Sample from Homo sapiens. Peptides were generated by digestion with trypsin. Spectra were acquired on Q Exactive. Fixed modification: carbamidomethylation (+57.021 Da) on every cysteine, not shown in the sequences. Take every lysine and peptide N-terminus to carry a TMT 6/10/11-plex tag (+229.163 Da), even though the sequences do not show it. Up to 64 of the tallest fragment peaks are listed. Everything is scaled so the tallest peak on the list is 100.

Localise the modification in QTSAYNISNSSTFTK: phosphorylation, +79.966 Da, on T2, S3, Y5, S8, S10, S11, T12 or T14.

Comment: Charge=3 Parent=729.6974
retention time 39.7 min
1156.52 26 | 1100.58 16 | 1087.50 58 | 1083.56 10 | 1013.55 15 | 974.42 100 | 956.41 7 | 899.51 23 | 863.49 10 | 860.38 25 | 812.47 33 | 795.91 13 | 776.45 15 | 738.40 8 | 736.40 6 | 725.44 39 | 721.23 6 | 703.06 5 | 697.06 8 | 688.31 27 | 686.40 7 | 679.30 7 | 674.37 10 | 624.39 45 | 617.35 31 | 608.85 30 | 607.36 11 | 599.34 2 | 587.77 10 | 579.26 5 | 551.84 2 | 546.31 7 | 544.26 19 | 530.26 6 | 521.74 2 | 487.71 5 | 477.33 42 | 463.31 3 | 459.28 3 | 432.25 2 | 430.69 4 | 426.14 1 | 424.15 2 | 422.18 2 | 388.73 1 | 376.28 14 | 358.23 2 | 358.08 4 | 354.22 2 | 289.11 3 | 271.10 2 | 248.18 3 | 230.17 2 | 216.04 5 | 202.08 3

The modification is located at Y5, i.e. QTSAY[+79.9663]NISNSSTFTK. There is a fit between b3 at 546.31 and b4 at 617.35 and Y5, and none between b3 at 546.31 and b4 at 617.35 and S3. Fits Y5, not T2: b2 at 459.28, b3 at 546.31 and b4 at 617.35. On the basis of b5 at 860.38, b6 at 974.42 and b7 at 1087.50, the site that fits is Y5, not S8.

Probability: 99%
Matched peaks:
y1: 376.28
y2: 477.33
y3: 624.39
y4: 725.44
y5: 812.47
y6: 899.51
y7: 1013.55
y8: 1100.58
b1: 358.23
b2: 459.28
b3: 546.31
b4: 617.35
b5: 860.38
b6: 974.42
b7: 1087.50
y3-NH3: 607.36
y4-H2O^2: 354.22
y8-NH3: 1083.56
b4-H2O: 599.34
b6-H2O: 956.41
b8-H2O: 1156.52
int SN: 202.08
int SNS-H2O: 271.10
int SNS: 289.11
int Y[+79.9663]N: 358.08
immonium Y(ph): 216.04
whole tag: 230.17